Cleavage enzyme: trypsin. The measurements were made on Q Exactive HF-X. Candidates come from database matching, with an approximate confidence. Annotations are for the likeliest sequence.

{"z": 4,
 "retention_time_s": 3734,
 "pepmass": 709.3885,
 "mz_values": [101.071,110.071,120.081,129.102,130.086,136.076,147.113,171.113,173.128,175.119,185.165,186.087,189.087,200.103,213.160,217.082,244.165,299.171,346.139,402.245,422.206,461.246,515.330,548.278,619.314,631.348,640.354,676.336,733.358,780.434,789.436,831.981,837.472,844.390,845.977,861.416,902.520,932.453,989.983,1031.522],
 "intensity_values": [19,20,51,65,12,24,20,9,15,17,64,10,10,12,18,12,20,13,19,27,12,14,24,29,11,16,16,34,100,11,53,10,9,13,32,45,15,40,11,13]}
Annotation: 101.071 imm(Q), 110.071 imm(H), 171.113 int. GL, 175.119 y1, 185.165 int. VL-CO, 186.087 int. QG, 200.103 int. AQ, 213.160 int. VL, 299.171 int. IQG, 422.206 y9-H2O²⁺, 461.246 y4, 548.278 y5, 619.314 y6, 631.348 b12-H2O²⁺, 640.354 b12²⁺, 676.336 y7, 733.358 y8, 780.434 b15-H2O²⁺, 789.436 b15²⁺, 844.390 y9-NH3, 845.977 b16²⁺, 861.416 y9, 902.520 b17²⁺, 932.453 y10, 1031.522 y11
Candidate: LDGHKVLSSLQTIQGLLVAQGGASSQAR
Certainty: 0.90
Other contenders: -
PTMs: none | Calculated monoisotopic mass: 2833.5410 Da | Matched intensity: 66% | Bonds covered: 12 of 27 | Order taken from the database: L1-T12, I13-G15, S25-A27